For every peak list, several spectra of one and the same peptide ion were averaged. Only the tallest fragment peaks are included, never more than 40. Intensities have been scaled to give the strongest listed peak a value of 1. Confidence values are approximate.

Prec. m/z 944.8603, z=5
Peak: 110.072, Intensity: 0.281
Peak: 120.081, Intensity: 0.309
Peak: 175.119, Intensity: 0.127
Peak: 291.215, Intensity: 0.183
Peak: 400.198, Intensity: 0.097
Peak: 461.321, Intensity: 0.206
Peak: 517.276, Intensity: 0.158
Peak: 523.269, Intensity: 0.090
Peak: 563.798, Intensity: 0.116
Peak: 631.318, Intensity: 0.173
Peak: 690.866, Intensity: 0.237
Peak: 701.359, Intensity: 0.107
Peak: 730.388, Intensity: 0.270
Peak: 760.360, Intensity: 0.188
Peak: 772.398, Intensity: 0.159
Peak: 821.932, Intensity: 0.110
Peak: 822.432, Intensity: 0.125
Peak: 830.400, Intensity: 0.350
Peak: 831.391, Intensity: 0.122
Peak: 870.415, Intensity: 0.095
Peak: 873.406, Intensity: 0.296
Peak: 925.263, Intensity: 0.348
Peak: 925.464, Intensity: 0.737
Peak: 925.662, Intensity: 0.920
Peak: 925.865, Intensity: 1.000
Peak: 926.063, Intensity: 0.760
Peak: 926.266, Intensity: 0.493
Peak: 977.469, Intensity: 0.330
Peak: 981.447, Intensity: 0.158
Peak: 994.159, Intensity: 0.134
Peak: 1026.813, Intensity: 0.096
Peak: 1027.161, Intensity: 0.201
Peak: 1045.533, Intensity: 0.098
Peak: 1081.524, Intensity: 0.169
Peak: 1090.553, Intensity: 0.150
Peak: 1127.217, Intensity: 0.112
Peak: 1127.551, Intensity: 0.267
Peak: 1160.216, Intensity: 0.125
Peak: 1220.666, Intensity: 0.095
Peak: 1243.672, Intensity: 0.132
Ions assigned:
mz,ion
110.072,imm H
120.081,imm F
175.119,y1
400.198,internal VHY
517.276,b4
631.318,b5
690.866,b12^2+
730.388,b6
760.360,y13^2+
772.398,b13^2+
821.932,b14^2+
822.432,b14^2+ M+1
873.406,y8
925.263,precursor-H3PO4^5+
925.464,precursor-H3PO4^5+ M+1
925.662,precursor-H3PO4^5+ M+2
925.865,precursor-H3PO4^5+ M+3
981.447,y17^2+
1026.813,y26^3+
1027.161,y26^3+ M+1
1045.533,b9
1243.672,b11
Match: (+144.10)-GVTDNVVDTVVHYVPLPRLS(+79.97)LMEPESEFRDIDNPSAEAER
Confidence: 50%
Also possible: (+144.10)-GVTDNVVDTVVHY(+79.97)VPLPRLSLMEPESEFRDIDNPSAEAER, probability 30%; (+144.10)-GVTDNVVDTVVHYVPLPRLSLMEPES(+79.97)EFRDIDNPSAEAER, probability 5%

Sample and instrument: The sample was taken from Mus musculus. The method of fragmentation was HCD.